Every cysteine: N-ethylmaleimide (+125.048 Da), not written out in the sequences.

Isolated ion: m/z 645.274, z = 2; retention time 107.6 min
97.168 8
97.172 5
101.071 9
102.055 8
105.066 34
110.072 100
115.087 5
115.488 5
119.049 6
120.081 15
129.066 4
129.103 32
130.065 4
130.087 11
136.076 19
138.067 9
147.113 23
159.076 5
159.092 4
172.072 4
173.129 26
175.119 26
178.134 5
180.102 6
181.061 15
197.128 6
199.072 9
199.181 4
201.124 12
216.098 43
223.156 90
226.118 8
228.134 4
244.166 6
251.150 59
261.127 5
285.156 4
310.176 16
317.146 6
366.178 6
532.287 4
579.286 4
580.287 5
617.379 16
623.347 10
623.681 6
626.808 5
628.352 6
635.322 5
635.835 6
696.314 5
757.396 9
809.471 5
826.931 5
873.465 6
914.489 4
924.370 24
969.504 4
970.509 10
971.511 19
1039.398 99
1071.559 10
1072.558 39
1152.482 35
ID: HIDCGMGFER
Confidence: firm, 99%
Modifications: only the fixed ones
Theoretical neutral mass: 1288.5329 Da
Intensity explained: 46%
Bonds covered: 5 of 9
Measured neutral mass: 1288.533 Da
Ion assignments:
ion	m/z
E immonium	102.055
H immonium	110.072
F immonium	120.081
y1	175.119
a2	223.156
b2	251.150
b3	366.178
y6	696.314
y7	924.370
y8	1039.398
y9	1152.482

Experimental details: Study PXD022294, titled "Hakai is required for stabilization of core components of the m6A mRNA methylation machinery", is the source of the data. Sample source (organism): Drosophila melanogaster. The protease used was trypsin. Note that the data were acquired on Q Exactive Plus with HCD fragmentation.